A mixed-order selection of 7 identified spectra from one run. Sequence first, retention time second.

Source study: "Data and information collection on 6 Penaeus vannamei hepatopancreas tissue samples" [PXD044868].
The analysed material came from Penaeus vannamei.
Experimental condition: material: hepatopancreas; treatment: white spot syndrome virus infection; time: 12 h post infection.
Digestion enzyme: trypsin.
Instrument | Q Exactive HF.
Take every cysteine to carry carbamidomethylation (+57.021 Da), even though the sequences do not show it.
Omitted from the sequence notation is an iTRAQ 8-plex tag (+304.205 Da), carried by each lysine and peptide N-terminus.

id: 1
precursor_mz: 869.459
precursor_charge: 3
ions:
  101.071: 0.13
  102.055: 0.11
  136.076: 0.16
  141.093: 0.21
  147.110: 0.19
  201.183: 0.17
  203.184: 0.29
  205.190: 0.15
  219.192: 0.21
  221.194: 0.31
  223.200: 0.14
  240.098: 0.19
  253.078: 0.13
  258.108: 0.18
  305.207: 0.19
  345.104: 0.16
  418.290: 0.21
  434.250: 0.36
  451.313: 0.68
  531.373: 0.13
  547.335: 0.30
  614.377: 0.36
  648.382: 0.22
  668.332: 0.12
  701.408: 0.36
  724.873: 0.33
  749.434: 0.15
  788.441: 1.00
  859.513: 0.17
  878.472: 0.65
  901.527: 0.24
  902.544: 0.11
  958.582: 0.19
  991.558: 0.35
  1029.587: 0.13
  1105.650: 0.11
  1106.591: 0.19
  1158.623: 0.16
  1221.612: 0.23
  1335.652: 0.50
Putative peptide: ELTTEIDN(+0.98)NIEQISSYK - 85%; or ELTTEIDNN(+0.98)IEQISSYK - 15%
Annotated peaks for the first candidate:
ion	m/z
y1	451.313
y2	614.377
y3	701.408
y4	788.441
y5	901.527
y6	1029.587
y7	1158.623
b1	434.250
b2	547.335
b3	648.382
b4	749.434
b5	878.472
b6	991.558
b7	1106.591
b8	1221.612
b9	1335.652
internal EQ-H2O	240.098
internal EQ	258.108
internal DN(+0.98)N	345.104
immonium Q	101.071
immonium E	102.055
immonium Y	136.076
RT: 53.4 min

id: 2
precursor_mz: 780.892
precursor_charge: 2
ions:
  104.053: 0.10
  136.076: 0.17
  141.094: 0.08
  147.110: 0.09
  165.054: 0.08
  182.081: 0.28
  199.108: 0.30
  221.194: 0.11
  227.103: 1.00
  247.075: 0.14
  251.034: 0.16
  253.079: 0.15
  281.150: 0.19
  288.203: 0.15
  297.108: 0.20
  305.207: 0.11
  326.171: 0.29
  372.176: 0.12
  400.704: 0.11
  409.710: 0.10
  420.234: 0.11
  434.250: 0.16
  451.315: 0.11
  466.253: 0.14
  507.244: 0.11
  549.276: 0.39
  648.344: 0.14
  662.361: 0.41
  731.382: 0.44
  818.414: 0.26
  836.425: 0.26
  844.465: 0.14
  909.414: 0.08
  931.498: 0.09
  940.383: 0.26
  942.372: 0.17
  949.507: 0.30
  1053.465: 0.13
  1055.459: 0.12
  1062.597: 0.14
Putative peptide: DLDSTILAMDY - 99%
Annotated peaks:
ion	m/z
y1	182.081
y2	297.108
b1	420.234
b3	648.344
b5	836.425
b6	949.507
b7	1062.597
b5-H2O	818.414
b6-H2O	931.498
immonium M	104.053
immonium Y	136.076
RT: 54.5 min

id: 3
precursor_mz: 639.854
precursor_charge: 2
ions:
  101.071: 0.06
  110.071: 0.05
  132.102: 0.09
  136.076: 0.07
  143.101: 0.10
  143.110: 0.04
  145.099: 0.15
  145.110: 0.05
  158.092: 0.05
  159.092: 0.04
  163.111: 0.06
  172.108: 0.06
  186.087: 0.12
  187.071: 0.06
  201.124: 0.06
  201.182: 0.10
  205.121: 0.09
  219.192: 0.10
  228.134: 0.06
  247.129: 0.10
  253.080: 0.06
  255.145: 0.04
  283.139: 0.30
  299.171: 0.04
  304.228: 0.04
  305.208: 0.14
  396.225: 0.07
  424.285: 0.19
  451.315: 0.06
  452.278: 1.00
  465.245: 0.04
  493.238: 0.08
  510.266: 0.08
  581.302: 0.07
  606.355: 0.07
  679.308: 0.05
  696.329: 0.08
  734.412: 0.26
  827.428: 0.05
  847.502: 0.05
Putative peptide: FPGQLNADL - 99%
Annotated peaks:
ion	m/z
y1	132.102
y2	247.129
y8	827.428
b1	452.278
b3	606.355
b4	734.412
b5	847.502
a1	424.285
internal GQ-CO	158.092
internal GQ	186.087
internal AD	187.071
internal LN	228.134
internal PGQ	283.139
internal GQL	299.171
internal PGQL	396.225
internal PGQLN	510.266
internal PGQLNA	581.302
immonium Q	101.071
RT: 48.5 min

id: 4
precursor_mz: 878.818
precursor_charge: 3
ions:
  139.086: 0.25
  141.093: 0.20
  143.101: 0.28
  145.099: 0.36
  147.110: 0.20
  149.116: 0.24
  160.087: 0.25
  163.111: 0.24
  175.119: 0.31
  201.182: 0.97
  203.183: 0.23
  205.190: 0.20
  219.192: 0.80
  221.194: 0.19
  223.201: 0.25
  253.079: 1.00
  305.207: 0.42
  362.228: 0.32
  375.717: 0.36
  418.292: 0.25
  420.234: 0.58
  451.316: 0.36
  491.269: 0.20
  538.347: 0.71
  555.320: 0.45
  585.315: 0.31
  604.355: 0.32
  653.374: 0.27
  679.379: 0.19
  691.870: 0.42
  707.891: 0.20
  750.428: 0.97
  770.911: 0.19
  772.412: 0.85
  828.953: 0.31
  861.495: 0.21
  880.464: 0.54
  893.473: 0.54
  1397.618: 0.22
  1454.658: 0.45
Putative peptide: KEQDTFGELEVPN(+0.98)SK - 99%
Annotated peaks:
ion	m/z
y1	451.316
y2	538.347
y3	653.374
y4	750.428
y4 2+	375.717
b4 2+	555.320
b6 2+	679.379
b7 2+	707.891
b8 2+	772.412
b9 2+	828.953
b10 2+	893.473
RT: 36.8 min

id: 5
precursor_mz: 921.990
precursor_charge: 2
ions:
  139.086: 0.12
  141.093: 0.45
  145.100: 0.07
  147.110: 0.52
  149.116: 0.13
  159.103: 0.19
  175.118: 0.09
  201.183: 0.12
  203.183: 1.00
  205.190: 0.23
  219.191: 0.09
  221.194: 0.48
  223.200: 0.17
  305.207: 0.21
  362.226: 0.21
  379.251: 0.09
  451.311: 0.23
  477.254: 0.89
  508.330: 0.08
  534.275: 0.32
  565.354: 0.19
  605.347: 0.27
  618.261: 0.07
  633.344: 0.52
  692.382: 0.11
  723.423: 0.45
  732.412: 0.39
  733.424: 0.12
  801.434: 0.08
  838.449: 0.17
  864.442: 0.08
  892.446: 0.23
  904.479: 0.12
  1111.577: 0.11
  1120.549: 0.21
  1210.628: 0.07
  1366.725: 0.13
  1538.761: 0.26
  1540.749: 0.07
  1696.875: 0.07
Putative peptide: GDGVVCIDGTGGK - 99%
Annotated peaks:
ion	m/z
y1	451.311
y2	508.330
y3	565.354
y5	723.423
y6	838.449
y8	1111.577
y9	1210.628
y11	1366.725
b1	362.226
b2	477.254
b3	534.275
b4	633.344
b5	732.412
b6	892.446
b8	1120.549
a4	605.347
a6	864.442
RT: 30.6 min

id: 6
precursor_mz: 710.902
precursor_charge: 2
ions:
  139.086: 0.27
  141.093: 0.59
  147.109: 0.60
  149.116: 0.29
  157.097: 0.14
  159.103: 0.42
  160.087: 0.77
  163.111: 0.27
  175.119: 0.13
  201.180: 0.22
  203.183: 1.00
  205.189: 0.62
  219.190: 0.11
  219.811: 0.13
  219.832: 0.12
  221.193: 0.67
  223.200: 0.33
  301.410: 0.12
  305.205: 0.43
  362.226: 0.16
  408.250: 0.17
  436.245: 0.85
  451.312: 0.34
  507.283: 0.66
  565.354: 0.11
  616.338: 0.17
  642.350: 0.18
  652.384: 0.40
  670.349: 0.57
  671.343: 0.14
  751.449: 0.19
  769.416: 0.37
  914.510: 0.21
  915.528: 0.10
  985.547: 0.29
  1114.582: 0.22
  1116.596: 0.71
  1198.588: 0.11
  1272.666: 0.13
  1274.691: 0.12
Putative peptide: MAYVSNK - 99%
Annotated peaks:
ion	m/z
y1	451.312
y2	565.354
y3	652.384
y4	751.449
y5	914.510
y6	985.547
b1	436.245
b2	507.283
b3	670.349
b4	769.416
a1	408.250
a3	642.350
RT: 31.4 min

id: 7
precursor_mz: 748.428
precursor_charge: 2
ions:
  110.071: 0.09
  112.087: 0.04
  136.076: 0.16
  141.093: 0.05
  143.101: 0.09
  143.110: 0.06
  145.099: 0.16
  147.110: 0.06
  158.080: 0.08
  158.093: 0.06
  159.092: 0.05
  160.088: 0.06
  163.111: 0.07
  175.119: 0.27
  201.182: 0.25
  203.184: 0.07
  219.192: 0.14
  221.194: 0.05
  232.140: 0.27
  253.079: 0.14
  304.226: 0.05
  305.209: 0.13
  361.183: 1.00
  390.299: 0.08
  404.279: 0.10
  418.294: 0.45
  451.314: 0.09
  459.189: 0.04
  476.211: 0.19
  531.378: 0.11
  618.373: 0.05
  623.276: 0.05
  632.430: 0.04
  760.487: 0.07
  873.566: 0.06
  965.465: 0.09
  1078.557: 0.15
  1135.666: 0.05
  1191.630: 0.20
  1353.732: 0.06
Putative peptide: LLTQLFN(+0.98)EGR - 99%
Annotated peaks:
ion	m/z
y1	175.119
y2	232.140
y3	361.183
y4	476.211
y5	623.276
y8	965.465
y9	1078.557
b1	418.294
b2	531.378
b3	632.430
b4	760.487
b5	873.566
b7	1135.666
y1-NH3	158.093
y4-NH3	459.189
a1	390.299
immonium R-NH3	112.087
RT: 55.0 min